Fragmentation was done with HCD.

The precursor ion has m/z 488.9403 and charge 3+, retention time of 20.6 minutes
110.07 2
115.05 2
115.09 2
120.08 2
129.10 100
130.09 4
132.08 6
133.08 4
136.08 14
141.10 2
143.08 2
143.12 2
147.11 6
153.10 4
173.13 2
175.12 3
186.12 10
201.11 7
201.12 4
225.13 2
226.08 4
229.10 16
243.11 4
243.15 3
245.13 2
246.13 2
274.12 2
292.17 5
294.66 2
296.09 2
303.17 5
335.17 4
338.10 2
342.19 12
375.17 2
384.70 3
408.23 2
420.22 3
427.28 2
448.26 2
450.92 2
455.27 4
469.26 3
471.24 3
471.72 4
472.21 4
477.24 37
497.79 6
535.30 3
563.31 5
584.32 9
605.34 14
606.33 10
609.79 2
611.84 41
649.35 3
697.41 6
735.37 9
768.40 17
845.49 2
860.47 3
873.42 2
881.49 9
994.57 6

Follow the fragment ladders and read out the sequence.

The precursor ion (m/z 488.9403, charge 3+) has a neutral mass of 1463.799 Da.

y series, read from the C-terminus, beginning at water plus a proton (19.018):
y1 175.12: +156.10 = R
y ion 420.22: +245.10 = a gap that may be M + N (this step gives no order)
y ion 477.24: +57.02 = G
y ion 605.34: +128.10 = K
y ion 768.40: +163.06 = Y
y ion 881.49: +113.09 = L/I
y ion 994.57: +113.08 = L/I
Intact peptide (MH+) less the final y ion: 470.24 = a gap, not read here

The b series is read from the N-terminus and starts from a proton (1.007):
b ion 115.05: +114.04 = possibly N, or G + G
b ion 243.15: +128.10 = K
b ion 471.24: +228.09 = a gap that may be M + P, or N + N (this step gives no order)
b ion 584.32: +113.08 = L/I
b ion 697.41: +113.09 = L/I
b ion 860.47: +163.06 = Y

What the steps support is [gap 114.04]K[gap 228.09]LLYKG[gap 245.10]R; they leave the rest open. Read L as L or I.

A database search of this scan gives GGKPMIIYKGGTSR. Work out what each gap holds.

114.04: GG, 114.043 by calculation
228.09: PM, 228.093 by calculation
245.10: GTS, 245.101 by calculation
Total: 1463.792 Da calculated, 1463.799 Da from the precursor.

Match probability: 0.99
Interpreted peaks: b2 (115.05) | Y immonium (136.08) | y1 (175.12) | internal-GK (186.12) | internal-PM-CO (201.11) | b3-H2O (225.13) | internal-PM (229.10) | b3 (243.15) | internal-MI (245.13) | internal-YK (292.17) | y6-NH3 2+ (294.66) | y6 2+ (303.17) | internal-PMI (342.19) | y7 2+ (384.70) | y11 3+ (408.23) | y4 (420.22) | y12 3+ (450.92) | internal-PMII (455.27) | b5 (471.24) | y5 (477.24) | y9 2+ (497.79) | y10 2+ (563.31) | b6 (584.32) | y6 (605.34) | y11 2+ (611.84) | b7 (697.41) | y7 (768.40) | b8 (860.47) | y8 (881.49) | y9 (994.57)